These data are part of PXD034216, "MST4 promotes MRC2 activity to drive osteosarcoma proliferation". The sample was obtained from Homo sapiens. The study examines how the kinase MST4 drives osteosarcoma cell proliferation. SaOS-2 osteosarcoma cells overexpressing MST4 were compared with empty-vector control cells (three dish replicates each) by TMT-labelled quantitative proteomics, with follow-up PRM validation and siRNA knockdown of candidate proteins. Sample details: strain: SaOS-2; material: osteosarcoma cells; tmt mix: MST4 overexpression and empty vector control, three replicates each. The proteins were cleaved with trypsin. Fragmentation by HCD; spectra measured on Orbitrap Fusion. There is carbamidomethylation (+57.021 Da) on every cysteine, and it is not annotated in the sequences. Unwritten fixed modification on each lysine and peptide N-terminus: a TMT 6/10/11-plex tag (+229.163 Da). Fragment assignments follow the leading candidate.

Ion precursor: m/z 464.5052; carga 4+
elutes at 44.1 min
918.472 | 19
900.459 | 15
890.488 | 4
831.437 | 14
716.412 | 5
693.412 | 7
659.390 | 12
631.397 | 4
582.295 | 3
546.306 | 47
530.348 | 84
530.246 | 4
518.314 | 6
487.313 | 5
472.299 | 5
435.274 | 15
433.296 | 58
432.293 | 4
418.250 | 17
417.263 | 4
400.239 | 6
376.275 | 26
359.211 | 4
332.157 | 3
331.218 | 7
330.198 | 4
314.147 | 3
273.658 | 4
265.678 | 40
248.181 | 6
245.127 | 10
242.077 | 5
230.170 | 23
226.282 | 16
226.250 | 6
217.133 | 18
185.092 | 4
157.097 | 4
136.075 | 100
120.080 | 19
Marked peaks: 376.275 y1 +K; 433.296 y2 +G; 530.348 y3 +P; 265.678 y3++; 693.412 y4 +Y; 331.218 b1 +T; 418.250 b2 +S; 546.306 b3 +Q; 659.390 b4 +L; 716.412 b5 +G; 831.437 b6 +D; 918.472 b7 +S; 400.239 b2-H2O; 900.459 b7-H2O; 518.314 a3; 631.397 a4; 157.097 internal SP-CO; 185.092 internal SP; 217.133 internal PF-CO; 245.127 internal PF; 314.147 internal SPF-H2O; 332.157 internal SPF; 120.080 F immonium; 136.075 Y immonium; 230.170 intact tag
Shortlist:
1. TSQLGDSPFYPGK [confident]
Formula: C79[13C]8H133N17[15N]2O25
Backbone bonds with an ion: 11 of 12
Source protein: Nuclear pore complex protein Nup153 (NUP153, P49790)
Location: 251-263
Organism: Homo sapiens
Stretches of unproven order: P8-F9